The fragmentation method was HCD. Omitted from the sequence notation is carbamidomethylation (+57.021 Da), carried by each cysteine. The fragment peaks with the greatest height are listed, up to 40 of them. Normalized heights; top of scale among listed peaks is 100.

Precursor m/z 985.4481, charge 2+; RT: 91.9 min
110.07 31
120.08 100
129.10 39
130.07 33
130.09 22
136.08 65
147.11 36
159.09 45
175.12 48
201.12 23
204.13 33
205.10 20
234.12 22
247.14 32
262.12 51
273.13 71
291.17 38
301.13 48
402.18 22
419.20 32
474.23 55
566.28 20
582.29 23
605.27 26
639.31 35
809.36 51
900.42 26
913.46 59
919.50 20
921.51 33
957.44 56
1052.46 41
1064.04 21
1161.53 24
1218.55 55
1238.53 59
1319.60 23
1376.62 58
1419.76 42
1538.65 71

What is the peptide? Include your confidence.
GGFGAGFGTGGFGGGFGGSFSGK
Conf.: firm, 99%
Alternative assignments: none in contention

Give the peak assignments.
y1: 147.11
y2: 204.13
y3: 291.17
y6: 582.29
y7: 639.31
y10: 900.42
y11: 957.44
y13: 1161.53
y14: 1218.55
y15: 1319.60
y16: 1376.62
b3: 262.12
b10: 809.36
y1-H2O: 129.10
y1-NH3: 130.09
b4-H2O: 301.13
b13-H2O: 1052.46
a3: 234.12
internal GF: 205.10
immonium F: 120.08

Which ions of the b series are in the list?
b3 and b10.